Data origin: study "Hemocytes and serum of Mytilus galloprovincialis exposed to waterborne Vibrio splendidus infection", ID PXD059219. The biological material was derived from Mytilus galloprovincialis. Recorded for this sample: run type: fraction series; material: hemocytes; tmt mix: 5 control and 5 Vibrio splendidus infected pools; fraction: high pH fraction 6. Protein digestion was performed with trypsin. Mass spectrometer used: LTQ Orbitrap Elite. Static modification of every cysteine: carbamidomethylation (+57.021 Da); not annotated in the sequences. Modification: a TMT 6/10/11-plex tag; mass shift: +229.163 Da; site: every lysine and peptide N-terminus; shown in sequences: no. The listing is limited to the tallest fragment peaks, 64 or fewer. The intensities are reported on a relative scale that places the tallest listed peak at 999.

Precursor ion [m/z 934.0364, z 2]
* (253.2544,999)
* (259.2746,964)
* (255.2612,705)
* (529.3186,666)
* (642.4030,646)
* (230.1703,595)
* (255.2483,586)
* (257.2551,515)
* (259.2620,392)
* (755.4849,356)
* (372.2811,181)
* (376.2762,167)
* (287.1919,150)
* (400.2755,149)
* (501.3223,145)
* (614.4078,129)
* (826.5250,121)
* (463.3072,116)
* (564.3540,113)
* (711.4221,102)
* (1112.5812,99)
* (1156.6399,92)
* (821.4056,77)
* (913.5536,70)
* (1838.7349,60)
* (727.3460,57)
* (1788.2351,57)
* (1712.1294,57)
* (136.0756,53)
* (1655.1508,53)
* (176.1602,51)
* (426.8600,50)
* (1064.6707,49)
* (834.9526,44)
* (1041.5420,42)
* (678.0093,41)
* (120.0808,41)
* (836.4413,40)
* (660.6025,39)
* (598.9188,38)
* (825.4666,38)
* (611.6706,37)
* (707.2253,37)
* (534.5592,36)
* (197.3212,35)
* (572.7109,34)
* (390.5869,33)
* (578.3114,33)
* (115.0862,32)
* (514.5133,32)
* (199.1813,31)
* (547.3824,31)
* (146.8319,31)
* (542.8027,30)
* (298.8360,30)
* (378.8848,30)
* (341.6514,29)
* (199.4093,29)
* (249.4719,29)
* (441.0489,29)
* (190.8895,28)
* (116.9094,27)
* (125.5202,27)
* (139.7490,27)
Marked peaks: 376.2762 = y1 +K | 463.3072 = y2 +S | 564.3540 = y3 +T | 711.4221 = y4 +F | 825.4666 = y5 +N | 1041.5420 = y7 +SE | 1112.5812 = y8 +A | 287.1919 = b1 +G | 400.2755 = b2 +L | 529.3186 = b3 +E | 642.4030 = b4 +L | 755.4849 = b5 +I | 826.5250 = b6 +A | 913.5536 = b7 +S | 1156.6399 = b9 +EN | 372.2811 = a2 | 501.3223 = a3 | 614.4078 = a4 | 120.0808 = Imm-F | 230.1703 = cleaved tag
Peptide call: GLELIASENFTSK
Match confidence: very strong, 99%
Lower-ranked matches: nothing close
Chemical formula: C78[13C]8H141N17[15N]2O26 | Calculated monoisotopic mass: 1866.0504 Da | Error: +4.2 ppm | Explained intensity: 42% | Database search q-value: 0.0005 | Source protein: Glycine hydroxymethyltransferase (MGAL_10B012135, A0A8B6D5N5) | Position in protein: 36-48 | Neutral mass: 1866.058 Da | Stretches of unproven order: none